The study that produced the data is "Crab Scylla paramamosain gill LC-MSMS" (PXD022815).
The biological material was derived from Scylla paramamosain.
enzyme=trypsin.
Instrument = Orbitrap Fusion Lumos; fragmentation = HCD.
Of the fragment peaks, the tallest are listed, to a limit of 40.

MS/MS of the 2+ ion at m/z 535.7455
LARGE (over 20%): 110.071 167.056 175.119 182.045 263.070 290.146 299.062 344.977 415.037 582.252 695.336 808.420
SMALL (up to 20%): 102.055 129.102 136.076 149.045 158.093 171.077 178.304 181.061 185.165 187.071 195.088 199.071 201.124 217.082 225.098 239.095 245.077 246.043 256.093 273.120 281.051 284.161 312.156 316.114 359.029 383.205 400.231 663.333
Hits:
1) DM(ox)LLYEDR, 99%
Mods: oxidation on M2 | Chemical formula: C45H71N11O17S | Calculated mass: 1069.4750 Da | Error: +1.3 ppm | Intensity explained: 34% | Bond coverage: 5 of 7 | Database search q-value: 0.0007 | Protein: Tyrosinase copper-binding domain-containing protein (O3P69_015327, A0AAW0T520) | Measured neutral mass: 1069.476 Da
Peak labels: imm(E) (102.055) | imm(Y) (136.076) | y1-17 (158.093) | y1 (175.119) | b2-64 (199.071) | b2 (263.070) | y2-17 (273.120) | y2 (290.146) | b3-64 (312.156) | y4 (582.252) | y5 (695.336) | y6 (808.420)